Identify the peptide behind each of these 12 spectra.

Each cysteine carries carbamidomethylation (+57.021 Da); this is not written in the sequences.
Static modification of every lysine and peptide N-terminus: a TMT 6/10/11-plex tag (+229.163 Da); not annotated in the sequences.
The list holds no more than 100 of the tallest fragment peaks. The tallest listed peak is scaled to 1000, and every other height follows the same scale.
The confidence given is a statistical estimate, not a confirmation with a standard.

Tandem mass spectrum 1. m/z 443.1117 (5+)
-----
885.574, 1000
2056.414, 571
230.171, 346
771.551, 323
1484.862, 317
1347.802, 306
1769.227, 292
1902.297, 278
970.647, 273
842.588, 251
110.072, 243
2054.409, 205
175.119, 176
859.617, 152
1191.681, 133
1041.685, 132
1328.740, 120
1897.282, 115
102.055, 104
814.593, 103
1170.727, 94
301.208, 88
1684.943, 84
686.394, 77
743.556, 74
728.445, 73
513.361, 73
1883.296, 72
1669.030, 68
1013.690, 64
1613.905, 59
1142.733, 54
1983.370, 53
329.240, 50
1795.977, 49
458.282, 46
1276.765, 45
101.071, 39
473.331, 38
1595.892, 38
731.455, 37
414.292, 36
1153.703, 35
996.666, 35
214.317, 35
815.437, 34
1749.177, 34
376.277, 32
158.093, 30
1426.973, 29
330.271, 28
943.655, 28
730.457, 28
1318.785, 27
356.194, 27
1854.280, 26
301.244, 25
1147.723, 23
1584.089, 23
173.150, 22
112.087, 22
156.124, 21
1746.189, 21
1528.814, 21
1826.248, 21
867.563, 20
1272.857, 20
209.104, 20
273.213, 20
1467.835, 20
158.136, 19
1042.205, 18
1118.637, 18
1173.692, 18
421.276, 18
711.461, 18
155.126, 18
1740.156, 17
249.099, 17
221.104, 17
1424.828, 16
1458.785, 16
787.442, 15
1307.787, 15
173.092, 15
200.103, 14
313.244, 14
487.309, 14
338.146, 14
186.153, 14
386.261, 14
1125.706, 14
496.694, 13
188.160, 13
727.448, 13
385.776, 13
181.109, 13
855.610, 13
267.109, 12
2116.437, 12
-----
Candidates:
* VVKPKKAAPK (very likely)
Assignments: y(1)+ +K (376.277) | y(2)+ +P (473.331) | y(7)+ (1426.973) | y(9)+ +VK (1883.296) | b(1)+ +V (329.240) | a(1)+ (301.244) | cleaved tag (230.171)

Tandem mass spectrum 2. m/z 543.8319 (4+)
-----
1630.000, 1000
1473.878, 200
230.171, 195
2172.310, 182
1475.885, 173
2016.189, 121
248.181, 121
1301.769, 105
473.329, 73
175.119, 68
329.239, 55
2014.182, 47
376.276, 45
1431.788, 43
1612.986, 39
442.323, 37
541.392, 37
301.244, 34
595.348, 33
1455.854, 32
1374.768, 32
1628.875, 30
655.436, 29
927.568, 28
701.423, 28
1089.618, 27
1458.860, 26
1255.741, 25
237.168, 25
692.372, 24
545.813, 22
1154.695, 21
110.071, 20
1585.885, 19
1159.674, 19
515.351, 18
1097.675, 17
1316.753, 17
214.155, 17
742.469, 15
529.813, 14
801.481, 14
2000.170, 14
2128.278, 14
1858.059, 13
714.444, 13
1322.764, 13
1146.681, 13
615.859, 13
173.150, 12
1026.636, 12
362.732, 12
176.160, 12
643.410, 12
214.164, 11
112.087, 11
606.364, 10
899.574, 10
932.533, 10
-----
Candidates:
* KGPGEVAGTVTGQKR (very likely)
Assignments: y(1)+ +R (175.119) | y(9)+ (1146.681) | y(14)+ (1585.885) | b(5)+ (927.568) | b(6)+ +V (1026.636) | b(7)+ +A (1097.675) | b(8)+ +G (1154.695) | b(9)+ +T (1255.741) | b(11)+ +VT (1455.854) | y(2)-NH3+ (515.351) | y(3)-NH3+ (643.410) | y(5)-NH3+ (801.481) | y(8)-NH3++ (529.813) | a(5)+ (899.574) | prec+ (2172.310) | imm R-NH3 (112.087) | cleaved tag (230.171)

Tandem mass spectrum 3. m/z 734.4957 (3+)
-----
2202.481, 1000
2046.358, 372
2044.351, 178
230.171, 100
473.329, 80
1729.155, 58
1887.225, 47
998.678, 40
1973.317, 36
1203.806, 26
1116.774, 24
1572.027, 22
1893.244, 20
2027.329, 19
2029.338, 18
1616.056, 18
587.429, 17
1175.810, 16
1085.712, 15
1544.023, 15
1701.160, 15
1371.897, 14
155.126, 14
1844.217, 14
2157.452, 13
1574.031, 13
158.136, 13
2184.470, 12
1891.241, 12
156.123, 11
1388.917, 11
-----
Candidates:
* KATKSPAKPK (very likely)
Assignments: y(2)+ +PK (473.329) | y(5)+ +PAK (998.678) | y(6)+ +S (1085.712) | y(8)+ +TK (1544.023) | b(1)+ +K (587.429) | b(4)+ +ATK (1116.774) | b(5)+ +S (1203.806) | b(7)+ +PA (1371.897) | b(8)+ +K (1729.155) | a(5)+ (1175.810) | a(8)+ (1701.160) | cleaved tag (230.171)

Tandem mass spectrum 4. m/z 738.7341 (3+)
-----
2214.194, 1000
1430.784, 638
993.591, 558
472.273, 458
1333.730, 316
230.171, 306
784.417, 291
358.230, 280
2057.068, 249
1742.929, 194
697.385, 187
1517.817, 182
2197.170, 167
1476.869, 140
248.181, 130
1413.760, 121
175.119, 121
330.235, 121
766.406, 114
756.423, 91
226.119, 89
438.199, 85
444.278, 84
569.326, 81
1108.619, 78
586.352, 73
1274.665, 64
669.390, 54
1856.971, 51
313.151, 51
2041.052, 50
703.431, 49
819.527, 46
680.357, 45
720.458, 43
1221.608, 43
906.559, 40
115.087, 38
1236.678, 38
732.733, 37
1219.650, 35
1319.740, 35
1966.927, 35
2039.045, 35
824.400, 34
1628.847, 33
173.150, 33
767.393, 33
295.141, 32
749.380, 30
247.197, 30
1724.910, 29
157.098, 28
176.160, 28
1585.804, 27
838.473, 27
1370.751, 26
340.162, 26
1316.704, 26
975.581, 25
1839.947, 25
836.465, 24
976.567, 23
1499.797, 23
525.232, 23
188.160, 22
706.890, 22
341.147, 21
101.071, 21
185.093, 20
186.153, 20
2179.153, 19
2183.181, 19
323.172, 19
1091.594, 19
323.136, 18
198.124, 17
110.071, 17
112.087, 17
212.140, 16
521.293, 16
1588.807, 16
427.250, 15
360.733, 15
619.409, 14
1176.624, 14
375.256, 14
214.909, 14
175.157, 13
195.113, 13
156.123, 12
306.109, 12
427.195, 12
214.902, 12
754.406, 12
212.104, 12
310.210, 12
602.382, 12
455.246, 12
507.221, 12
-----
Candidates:
* QNPQSPPQDSSVTSKR (near certain)
Assignments: y(1)+ +R (175.119) | y(3)+ +SK (619.409) | y(3)++ (310.210) | y(4)+ +T (720.458) | y(4)++ (360.733) | y(5)+ +V (819.527) | y(6)+ +S (906.559) | y(7)+ +S (993.591) | y(8)+ +D (1108.619) | y(9)+ +Q (1236.678) | y(10)+ +P (1333.730) | y(11)+ +P (1430.784) | y(12)+ +S (1517.817) | y(14)+ +PQ (1742.929) | y(15)+ +N (1856.971) | b(1)+ +Q (358.230) | b(2)+ +N (472.273) | b(3)+ +P (569.326) | b(4)+ +Q (697.385) | b(5)+ +S (784.417) | b(9)+ (1221.608) | y(3)-NH3+ (602.382) | y(4)-NH3+ (703.431) | y(7)-H2O+ (975.581) | y(7)-NH3+ (976.567) | y(8)-NH3+ (1091.594) | y(9)-NH3+ (1219.650) | y(10)-NH3+ (1316.704) | y(11)-NH3+ (1413.760) | y(11)-H2O++ (706.890) | y(12)-H2O+ (1499.797) | y(13)-NH3+ (1628.847) | y(14)-H2O+ (1724.910) | y(15)-NH3+ (1839.947) | b(2)-NH3+ (455.246) | b(4)-NH3+ (680.357) | b(5)-H2O+ (766.406) | b(5)-NH3+ (767.393) | a(1)+ (330.235) | a(2)+ (444.278) | a(4)+ (669.390) | a(5)+ (756.423) | prec-H2O+++ (732.733) | prec+ (2214.194) | internal SP-CO (157.098) | internal SP (185.093) | internal PP (195.113) | internal PQ-CO (198.124) | internal NP (212.104) | internal PQ (226.119) | internal PQS-H2O (295.141) | internal PQS (313.151) | internal PPQ (323.172) | internal NPQ (340.162) | internal PQD (341.147) | internal NPQS (427.195) | internal PPQD (438.199) | internal PPQDS (525.232) | imm Q (101.071) | imm R-NH3 (112.087) | cleaved tag (230.171)

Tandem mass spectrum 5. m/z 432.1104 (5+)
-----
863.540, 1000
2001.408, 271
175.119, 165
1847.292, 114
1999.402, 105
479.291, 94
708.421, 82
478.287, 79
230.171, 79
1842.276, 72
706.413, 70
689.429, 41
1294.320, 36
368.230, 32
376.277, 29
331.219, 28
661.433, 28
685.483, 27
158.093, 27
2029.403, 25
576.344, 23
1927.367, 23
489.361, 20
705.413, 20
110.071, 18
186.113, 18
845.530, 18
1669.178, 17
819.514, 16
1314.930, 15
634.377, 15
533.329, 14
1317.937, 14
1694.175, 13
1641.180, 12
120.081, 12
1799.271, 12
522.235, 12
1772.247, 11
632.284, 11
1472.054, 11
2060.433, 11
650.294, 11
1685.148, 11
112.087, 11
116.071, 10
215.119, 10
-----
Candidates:
* KGKLKPVIK (very likely)
Assignments: y(1)+ +K (376.277) | y(2)+ +I (489.361) | y(4)+ +PV (685.483) | b(5)+ (1472.054) | cleaved tag (230.171)

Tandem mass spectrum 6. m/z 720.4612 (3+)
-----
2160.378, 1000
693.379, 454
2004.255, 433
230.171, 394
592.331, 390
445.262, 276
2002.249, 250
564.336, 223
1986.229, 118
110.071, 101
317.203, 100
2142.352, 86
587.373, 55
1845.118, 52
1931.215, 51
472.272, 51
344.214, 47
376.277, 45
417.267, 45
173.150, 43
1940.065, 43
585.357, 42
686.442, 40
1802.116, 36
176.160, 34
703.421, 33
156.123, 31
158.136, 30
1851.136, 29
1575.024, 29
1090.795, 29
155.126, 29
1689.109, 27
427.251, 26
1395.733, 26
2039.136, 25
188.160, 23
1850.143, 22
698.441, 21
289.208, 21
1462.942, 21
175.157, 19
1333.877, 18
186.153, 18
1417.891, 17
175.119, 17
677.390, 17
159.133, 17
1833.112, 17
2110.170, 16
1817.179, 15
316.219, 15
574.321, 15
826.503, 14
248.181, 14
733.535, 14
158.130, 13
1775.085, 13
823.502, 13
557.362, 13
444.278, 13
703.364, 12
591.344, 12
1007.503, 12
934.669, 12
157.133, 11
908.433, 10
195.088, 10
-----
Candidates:
* NQILQNEKKK (very likely)
Assignments: y(1)+ +K (376.277) | y(2)+ +K (733.535) | y(3)+ +K (1090.795) | y(5)+ +NE (1333.877) | y(7)+ +LQ (1575.024) | b(1)+ +N (344.214) | b(2)+ +Q (472.272) | b(3)+ +I (585.357) | b(4)+ +L (698.441) | b(5)+ +Q (826.503) | a(1)+ (316.219) | a(2)+ (444.278) | a(3)+ (557.362) | cleaved tag (230.171)

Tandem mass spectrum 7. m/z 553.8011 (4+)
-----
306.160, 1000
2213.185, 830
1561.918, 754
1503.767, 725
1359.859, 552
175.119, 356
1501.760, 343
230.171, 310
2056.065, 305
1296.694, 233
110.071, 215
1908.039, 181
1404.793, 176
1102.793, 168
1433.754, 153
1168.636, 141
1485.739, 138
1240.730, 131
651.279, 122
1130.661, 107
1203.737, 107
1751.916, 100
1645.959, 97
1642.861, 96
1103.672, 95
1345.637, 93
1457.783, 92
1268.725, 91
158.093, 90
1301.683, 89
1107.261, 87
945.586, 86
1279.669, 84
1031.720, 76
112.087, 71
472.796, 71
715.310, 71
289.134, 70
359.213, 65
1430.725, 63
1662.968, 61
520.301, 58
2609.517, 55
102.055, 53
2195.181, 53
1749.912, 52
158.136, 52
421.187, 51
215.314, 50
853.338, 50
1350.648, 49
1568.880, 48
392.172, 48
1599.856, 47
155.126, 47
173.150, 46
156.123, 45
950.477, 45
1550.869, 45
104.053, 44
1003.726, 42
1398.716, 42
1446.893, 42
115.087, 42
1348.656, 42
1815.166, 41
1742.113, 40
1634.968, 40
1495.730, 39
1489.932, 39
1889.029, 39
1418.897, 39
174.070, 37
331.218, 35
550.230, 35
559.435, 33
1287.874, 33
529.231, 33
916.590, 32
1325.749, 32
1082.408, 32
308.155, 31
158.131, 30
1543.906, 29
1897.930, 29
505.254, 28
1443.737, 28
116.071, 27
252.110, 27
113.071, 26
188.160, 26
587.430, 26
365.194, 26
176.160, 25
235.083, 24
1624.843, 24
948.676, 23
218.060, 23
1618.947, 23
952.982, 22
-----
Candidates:
* KKSVGGDSDTEDMR (near certain)
Assignments: y(1)+ +R (175.119) | y(2)+ +M (306.160) | y(3)+ +D (421.187) | y(4)+ +E (550.230) | y(5)+ +T (651.279) | y(7)+ +SD (853.338) | y(10)+ +GGD (1082.408) | b(1)+ +K (587.430) | b(3)+ +KS (1031.720) | b(7)+ (1359.859) | b(8)+ +S (1446.893) | b(9)+ +D (1561.918) | b(10)+ +T (1662.968) | y(1)-NH3+ (158.093) | y(2)-NH3+ (289.134) | b(9)-H2O+ (1543.906) | b(12)-H2O+ (1889.029) | a(1)+ (559.435) | a(3)+ (1003.726) | a(8)+ (1418.897) | a(10)+ (1634.968) | imm E (102.055) | imm M (104.053) | imm R-NH3 (112.087) | cleaved tag (230.171)

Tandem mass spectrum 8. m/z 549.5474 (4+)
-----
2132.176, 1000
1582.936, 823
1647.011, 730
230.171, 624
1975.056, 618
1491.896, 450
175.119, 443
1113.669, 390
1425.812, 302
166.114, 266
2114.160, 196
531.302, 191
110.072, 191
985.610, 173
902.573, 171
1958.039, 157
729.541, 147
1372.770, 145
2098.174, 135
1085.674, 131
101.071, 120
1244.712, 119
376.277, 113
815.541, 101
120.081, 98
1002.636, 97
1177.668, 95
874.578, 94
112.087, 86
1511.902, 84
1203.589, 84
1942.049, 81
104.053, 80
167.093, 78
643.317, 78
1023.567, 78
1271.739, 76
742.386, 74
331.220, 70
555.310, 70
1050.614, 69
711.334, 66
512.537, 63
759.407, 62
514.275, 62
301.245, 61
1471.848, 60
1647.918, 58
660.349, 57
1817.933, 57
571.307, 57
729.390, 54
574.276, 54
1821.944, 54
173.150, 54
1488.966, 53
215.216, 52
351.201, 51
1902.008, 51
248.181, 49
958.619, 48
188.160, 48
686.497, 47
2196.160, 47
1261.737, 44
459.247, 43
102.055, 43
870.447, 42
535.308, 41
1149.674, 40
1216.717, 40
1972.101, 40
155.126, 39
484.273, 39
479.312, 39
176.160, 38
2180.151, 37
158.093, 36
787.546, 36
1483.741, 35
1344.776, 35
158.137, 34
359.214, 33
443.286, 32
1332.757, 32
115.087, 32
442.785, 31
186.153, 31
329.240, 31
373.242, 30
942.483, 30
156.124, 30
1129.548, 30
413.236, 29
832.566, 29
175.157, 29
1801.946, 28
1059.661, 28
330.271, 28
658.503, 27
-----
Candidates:
* VKESM[+15.9949]QMQVEAERR (near certain)
Assignments: y(1)+ +R (175.119) | y(2)+ +R (331.220) | y(2)++ (166.114) | y(4)+ +AE (531.302) | y(5)+ +E (660.349) | y(6)+ +V (759.407) | b(1)+ +V (329.240) | b(2)+ +K (686.497) | b(3)+ +E (815.541) | b(4)+ +S (902.573) | b(6)+ +M[+15.9949]Q (1177.668) | y(1)-NH3+ (158.093) | y(4)-NH3+ (514.275) | y(5)-NH3+ (643.317) | y(6)-NH3+ (742.386) | y(7)-NH3+ (870.447) | y(9)-NH3+ (1129.548) | b(4)-H2O++ (442.785) | b(5)-CH4SO+ (985.610) | b(6)-CH4SO+ (1113.669) | b(7)-CH4SO+ (1244.712) | b(8)-CH4SO+ (1372.770) | b(9)-CH4SO+ (1471.848) | a(1)+ (301.245) | a(2)+ (658.503) | a(3)+ (787.546) | a(4)+ (874.578) | a(6)+ (1149.674) | imm Q (101.071) | imm E (102.055) | imm M (104.053) | imm R-NH3 (112.087) | cleaved tag (230.171) | b(4)-H2O++ iso1 (443.286)

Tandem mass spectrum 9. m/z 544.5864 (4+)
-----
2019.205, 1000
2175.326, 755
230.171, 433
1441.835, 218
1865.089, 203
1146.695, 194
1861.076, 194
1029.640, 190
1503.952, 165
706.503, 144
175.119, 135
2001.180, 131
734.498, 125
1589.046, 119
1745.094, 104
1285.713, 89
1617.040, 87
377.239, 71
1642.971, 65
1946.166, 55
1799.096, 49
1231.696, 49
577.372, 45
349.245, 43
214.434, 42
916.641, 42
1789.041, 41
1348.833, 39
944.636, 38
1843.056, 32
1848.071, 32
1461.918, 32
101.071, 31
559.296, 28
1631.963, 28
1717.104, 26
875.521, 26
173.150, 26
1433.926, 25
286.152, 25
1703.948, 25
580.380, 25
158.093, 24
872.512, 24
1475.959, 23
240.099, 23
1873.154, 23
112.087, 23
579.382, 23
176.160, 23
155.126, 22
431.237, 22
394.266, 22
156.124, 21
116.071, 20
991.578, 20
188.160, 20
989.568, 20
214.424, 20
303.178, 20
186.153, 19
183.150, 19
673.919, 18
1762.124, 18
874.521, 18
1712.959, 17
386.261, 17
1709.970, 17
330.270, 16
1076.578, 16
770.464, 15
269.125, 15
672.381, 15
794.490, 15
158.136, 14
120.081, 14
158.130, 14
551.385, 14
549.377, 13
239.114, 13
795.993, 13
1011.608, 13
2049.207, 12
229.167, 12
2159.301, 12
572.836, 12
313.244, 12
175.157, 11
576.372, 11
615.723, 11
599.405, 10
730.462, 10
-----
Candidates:
* FKPLSDKIQQQR (near certain)
Assignments: y(1)+ +R (175.119) | y(2)+ +Q (303.178) | y(3)+ +Q (431.237) | y(4)+ +Q (559.296) | y(5)+ +I (672.381) | y(6)+ +K (1029.640) | y(7)++ +D (572.836) | y(8)+ +S (1231.696) | y(10)+ +PL (1441.835) | y(11)+ +K (1799.096) | b(1)+ +F (377.239) | b(2)+ +K (734.498) | b(4)+ +PL (944.636) | b(6)+ +SD (1146.695) | b(7)+ +K (1503.952) | b(8)+ +I (1617.040) | b(9)+ +Q (1745.094) | b(10)+ +Q (1873.154) | y(1)-NH3+ (158.093) | y(2)-NH3+ (286.152) | a(1)+ (349.245) | a(2)+ (706.503) | a(4)+ (916.641) | a(7)+ (1475.959) | a(8)+ (1589.046) | a(9)+ (1717.104) | prec+ (2175.326) | internal KIQ (599.405) | internal PLSDK (770.464) | imm Q (101.071) | imm R-NH3 (112.087) | imm F (120.081) | cleaved tag (230.171)

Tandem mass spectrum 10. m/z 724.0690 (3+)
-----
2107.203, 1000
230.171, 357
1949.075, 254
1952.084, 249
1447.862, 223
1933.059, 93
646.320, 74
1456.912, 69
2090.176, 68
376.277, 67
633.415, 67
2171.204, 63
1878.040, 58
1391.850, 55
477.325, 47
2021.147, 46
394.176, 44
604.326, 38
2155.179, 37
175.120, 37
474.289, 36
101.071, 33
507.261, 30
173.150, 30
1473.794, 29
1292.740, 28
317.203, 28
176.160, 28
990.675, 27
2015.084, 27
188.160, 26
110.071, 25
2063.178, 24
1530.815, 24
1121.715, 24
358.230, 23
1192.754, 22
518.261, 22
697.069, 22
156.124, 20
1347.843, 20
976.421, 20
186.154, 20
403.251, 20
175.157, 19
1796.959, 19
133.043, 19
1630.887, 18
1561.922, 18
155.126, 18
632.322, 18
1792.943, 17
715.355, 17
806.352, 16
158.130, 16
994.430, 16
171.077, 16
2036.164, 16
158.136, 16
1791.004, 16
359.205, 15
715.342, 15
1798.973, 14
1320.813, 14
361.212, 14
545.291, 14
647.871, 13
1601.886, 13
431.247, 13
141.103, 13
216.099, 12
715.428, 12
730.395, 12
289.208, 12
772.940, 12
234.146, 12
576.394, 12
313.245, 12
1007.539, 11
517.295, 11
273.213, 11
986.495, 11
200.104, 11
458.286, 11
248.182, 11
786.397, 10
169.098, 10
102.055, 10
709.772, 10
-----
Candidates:
* SNNSM[+15.9949]AQAMKGVTK (very likely)
Assignments: y(1)+ +K (376.277) | y(2)+ +T (477.325) | y(3)+ +V (576.394) | y(4)+ +G (633.415) | y(5)+ +K (990.675) | y(6)+ +M (1121.715) | y(7)+ +A (1192.754) | y(8)+ +Q (1320.813) | y(9)+ +A (1391.850) | b(1)+ +S (317.203) | b(2)+ +N (431.247) | b(3)+ +N (545.291) | b(4)+ +S (632.322) | y(11)-CH4SO+ (1561.922) | b(5)-CH4SO+ (715.355) | b(6)-CH4SO+ (786.397) | b(10)-CH4SO+ (1473.794) | b(11)-CH4SO+ (1530.815) | a(1)+ (289.208) | a(2)+ (403.251) | a(3)+ (517.295) | a(4)+ (604.326) | imm Q (101.071) | cleaved tag (230.171)

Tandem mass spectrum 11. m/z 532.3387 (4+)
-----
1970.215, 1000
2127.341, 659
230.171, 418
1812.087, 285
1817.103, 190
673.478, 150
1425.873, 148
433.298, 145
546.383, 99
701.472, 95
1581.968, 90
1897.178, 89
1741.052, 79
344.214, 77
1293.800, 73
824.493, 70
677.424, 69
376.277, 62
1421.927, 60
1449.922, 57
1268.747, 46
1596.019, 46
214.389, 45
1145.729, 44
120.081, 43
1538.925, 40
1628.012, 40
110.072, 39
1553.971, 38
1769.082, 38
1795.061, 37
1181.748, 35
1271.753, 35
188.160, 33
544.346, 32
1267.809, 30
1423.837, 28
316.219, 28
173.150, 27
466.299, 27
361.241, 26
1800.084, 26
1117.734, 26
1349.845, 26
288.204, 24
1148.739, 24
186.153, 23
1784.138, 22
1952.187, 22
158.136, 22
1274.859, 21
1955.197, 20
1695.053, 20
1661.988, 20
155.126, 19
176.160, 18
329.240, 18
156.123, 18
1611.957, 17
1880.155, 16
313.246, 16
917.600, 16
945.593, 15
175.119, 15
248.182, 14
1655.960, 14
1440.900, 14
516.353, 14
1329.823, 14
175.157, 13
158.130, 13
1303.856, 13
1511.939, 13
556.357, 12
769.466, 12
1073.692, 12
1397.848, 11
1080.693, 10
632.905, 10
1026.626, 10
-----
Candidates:
* NKPFKFMLGK (near certain)
Assignments: y(1)+ +K (376.277) | y(2)+ +G (433.298) | y(3)+ +L (546.383) | y(4)+ +M (677.424) | y(5)+ +F (824.493) | y(6)+ +K (1181.748) | y(8)+ +PF (1425.873) | b(1)+ +N (344.214) | b(2)+ +K (701.472) | b(4)+ +PF (945.593) | b(6)+ +KF (1449.922) | a(1)+ (316.219) | a(2)+ (673.478) | a(4)+ (917.600) | a(6)+ (1421.927) | imm F (120.081) | cleaved tag (230.171)

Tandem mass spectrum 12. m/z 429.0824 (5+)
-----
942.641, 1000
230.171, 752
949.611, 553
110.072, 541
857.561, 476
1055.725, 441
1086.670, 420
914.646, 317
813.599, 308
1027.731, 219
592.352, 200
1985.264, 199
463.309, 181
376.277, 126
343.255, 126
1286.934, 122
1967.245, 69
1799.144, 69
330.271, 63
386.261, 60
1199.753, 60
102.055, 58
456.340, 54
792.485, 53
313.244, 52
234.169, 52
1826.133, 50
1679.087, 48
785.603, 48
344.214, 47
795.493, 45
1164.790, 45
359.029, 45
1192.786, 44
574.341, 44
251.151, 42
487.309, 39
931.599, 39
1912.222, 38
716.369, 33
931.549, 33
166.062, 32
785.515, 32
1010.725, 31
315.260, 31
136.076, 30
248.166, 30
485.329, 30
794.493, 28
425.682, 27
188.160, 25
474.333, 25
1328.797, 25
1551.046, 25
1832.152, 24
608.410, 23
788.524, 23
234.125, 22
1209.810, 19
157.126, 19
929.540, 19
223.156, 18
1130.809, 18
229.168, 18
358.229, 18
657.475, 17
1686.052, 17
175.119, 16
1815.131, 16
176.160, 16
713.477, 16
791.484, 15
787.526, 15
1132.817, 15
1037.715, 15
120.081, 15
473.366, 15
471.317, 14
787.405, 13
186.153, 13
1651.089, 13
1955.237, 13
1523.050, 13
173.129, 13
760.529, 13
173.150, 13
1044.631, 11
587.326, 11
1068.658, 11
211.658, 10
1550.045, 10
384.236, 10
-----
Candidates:
* LLKELHKESK (near certain)
Assignments: y(1)+ +K (376.277) | y(2)+ +S (463.309) | y(3)+ +E (592.352) | y(4)+ +K (949.611) | y(5)+ +H (1086.670) | y(6)+ +L (1199.753) | y(7)+ +E (1328.797) | y(8)+ +K (1686.052) | y(9)+ +L (1799.144) | b(1)+ +L (343.255) | b(2)+ +L (456.340) | b(3)+ +K (813.599) | b(4)+ +E (942.641) | b(5)+ +L (1055.725) | b(6)+ +H (1192.786) | b(7)+ +K (1550.045) | b(8)+ +E (1679.087) | y(2)-H2O++ (223.156) | y(3)-H2O+ (574.341) | y(4)-H2O+ (931.599) | y(5)-H2O+ (1068.658) | b(5)-H2O+ (1037.715) | a(1)+ (315.260) | a(3)+ (785.603) | a(4)+ (914.646) | a(5)+ (1027.731) | a(6)+ (1164.790) | a(8)+ (1651.089) | prec-NH3^5 (425.682) | internal LH (251.151) | internal KE (487.309) | internal LHK (608.410) | internal LKEL (713.477) | imm E (102.055) | imm H (110.072) | cleaved tag (230.171)

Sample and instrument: Sample species: Homo sapiens. Human iPSC-derived alveolar epithelial type 2 cells (iAEC2s) engineered with a doxycycline-inducible oncogenic KRAS G12D cassette were used to model the earliest events of lung adenocarcinoma initiation. Dox-exposed and vehicle-exposed cells were compared by TMT-labelled deep proteomics and phosphoproteomics; all eight samples were pooled in one TMT set, so every run holds both conditions. The proteins had been digested by trypsin. Analysis was carried out on Q Exactive HF-X. Note that fragments of known charge are reported as if singly charged.